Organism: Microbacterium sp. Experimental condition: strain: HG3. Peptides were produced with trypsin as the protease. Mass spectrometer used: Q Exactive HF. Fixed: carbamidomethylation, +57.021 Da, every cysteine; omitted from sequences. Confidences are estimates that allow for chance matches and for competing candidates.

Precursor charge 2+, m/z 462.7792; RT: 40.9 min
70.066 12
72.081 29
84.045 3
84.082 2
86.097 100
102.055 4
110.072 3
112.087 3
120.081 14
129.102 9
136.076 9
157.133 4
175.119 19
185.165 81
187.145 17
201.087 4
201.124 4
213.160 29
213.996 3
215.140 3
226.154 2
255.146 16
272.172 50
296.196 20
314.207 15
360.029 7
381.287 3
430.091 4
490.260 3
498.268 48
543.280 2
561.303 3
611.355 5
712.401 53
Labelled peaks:
y1 +R	175.119
y2 +P	272.172
y4 +PE	498.268
y5 +L	611.355
y6 +T	712.401
b2 +LV	213.160
b3 +T	314.207
y2-NH3	255.146
b3-H2O	296.196
a2	185.165
TL-CO internal	187.145
VT internal	201.124
TL internal	215.140
imm P	70.066
imm V	72.081
imm E-H2O	84.045
imm L/I	86.097
imm E	102.055
imm R-NH3	112.087
Peptide call: LVTLPEPR - high
Modifications: none; Chemical formula: C42H73N11O12; Calculated mass: 923.5440 Da; Neutral mass: 923.544 Da